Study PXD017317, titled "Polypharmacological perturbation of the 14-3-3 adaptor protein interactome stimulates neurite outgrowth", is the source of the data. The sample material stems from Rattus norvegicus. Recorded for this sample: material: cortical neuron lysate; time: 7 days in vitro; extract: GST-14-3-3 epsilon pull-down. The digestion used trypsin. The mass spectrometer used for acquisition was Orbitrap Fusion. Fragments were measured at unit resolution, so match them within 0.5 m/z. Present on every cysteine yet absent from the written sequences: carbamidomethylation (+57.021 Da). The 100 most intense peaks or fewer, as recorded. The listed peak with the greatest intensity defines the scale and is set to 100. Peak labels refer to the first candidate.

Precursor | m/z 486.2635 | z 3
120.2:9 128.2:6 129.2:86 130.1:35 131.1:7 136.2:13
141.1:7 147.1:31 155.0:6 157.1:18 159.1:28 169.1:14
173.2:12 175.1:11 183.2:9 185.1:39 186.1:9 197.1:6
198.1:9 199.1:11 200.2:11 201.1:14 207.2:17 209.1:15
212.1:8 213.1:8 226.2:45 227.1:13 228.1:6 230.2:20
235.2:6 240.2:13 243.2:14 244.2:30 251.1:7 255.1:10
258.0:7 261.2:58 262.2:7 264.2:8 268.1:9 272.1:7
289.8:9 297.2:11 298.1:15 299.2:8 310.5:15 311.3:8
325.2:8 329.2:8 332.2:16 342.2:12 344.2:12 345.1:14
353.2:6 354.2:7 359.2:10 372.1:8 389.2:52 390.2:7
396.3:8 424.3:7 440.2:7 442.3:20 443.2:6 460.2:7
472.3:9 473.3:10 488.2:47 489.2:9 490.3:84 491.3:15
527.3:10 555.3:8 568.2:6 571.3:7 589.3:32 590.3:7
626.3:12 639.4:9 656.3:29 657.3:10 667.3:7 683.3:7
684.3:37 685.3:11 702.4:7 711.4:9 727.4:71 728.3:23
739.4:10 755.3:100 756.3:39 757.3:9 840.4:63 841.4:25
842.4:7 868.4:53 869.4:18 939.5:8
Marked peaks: y_1-H2O = 129.2, y_1 = 147.1, y_2-H2O = 243.2, y_2 = 261.2, y_3 = 332.2, y_4 = 389.2, y_4 iso1 = 390.2, a_4 = 460.2, y_5-H2O = 472.3, y_5 = 490.3, y_5 iso1 = 491.3, b_5-NH3 = 568.2, y_6-H2O = 571.3, y_6 = 589.3, y_6 iso1 = 590.3, a_6 or b_13++ = 656.3, b_6-NH3 = 667.3, b_6 = 684.3, b_6 iso1 = 685.3, y_7 = 702.4, b_7 = 755.3, b_7 iso1 = 756.3, b_8 = 868.4, b_8 iso1 = 869.4
Potential peptides:
1. (+42.01)-SSDRPVALVTGANK (prob. 0.99)
Modifications: acetylation on the N-terminus | Error: +0.4 ppm | Intensity explained: 41% | Order not shown by the fragments: S1-V6